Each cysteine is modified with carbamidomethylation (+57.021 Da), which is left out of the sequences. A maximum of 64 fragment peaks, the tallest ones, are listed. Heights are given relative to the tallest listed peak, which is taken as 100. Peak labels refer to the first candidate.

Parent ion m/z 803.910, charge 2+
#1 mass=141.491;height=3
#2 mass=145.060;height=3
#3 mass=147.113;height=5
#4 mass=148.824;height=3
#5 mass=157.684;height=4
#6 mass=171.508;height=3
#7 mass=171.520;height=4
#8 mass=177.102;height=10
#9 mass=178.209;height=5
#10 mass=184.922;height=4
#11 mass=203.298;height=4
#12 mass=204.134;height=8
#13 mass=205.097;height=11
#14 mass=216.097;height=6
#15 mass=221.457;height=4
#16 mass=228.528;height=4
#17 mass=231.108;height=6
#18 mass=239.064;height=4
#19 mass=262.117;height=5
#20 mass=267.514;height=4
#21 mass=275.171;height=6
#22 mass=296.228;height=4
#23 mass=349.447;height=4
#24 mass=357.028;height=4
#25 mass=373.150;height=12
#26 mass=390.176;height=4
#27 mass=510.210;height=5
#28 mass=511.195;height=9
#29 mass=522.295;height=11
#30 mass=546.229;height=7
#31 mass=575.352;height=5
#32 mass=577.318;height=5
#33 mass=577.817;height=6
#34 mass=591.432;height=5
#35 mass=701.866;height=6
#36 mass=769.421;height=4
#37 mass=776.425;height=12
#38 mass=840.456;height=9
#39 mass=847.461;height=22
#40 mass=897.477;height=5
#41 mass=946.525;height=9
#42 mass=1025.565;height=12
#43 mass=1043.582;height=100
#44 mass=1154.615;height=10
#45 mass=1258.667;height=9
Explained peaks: 145.060 [int. GS], 147.113 [y1], 177.102 [a2], 204.134 [y2], 205.097 [b2], 216.097 [int. SQ], 262.117 [b3], 275.171 [y3], 522.295 [y11++], 546.229 [b6-H2O], 575.352 [y6], 577.318 [y12-H2O++], 577.817 [y12-NH3++], 701.866 [y15++], 776.425 [y8], 847.461 [y9], 946.525 [y10], 1025.565 [y11-H2O], 1043.582 [y11], 1154.615 [y12-NH3], 1258.667 [y13]
Peptide call: GFGSSQPVASNKTAAGK (high)
Monoisotopic mass: 1605.8111 Da; Cleavages seen: 11 of 16; Source protein: OmpA/MotB domain protein (Fjoh_0697, A5FM39); Neutral mass: 1605.805 Da

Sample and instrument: Sample species: Flavobacterium johnsoniae UW101. Sample conditions: strain: UW101; extract: SDS-PAGE gel bands, trypsin digest. enzyme=trypsin. Source instrument: Orbitrap Fusion Lumos.